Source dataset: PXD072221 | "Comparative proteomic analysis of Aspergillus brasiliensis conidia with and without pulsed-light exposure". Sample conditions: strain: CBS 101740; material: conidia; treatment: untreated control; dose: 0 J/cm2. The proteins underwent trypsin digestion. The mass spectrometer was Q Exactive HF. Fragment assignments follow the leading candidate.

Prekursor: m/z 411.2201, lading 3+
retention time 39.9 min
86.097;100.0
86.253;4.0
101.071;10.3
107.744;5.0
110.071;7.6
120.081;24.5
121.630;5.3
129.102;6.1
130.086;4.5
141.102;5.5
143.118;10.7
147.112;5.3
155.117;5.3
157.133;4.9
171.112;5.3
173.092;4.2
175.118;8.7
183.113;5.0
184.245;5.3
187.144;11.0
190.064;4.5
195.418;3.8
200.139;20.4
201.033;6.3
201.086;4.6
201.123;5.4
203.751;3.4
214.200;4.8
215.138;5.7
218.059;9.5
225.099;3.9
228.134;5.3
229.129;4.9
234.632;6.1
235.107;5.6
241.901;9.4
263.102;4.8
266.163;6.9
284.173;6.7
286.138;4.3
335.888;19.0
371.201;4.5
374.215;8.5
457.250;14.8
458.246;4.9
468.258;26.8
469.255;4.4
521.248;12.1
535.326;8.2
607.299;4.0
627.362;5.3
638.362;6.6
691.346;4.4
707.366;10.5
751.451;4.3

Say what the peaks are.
{"86.097": "immonium L/I", "200.139": "a2", "457.250": "y4-64", "521.248": "y4", "101.071": "immonium Q", "175.118": "y1", "374.215": "y3", "228.134": "b2", "229.129": "y2-17"}

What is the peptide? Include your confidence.
NIEALGIM[Oxidation]QAR (98%)

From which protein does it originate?
linoleate 8R-lipoxygenase (ASPBRDRAFT_127895, A0A1L9UH05), residues 472 to 482.

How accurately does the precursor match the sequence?
The error is -0.5 ppm relative to the theoretical m/z of 411.2203.

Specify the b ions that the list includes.
b2.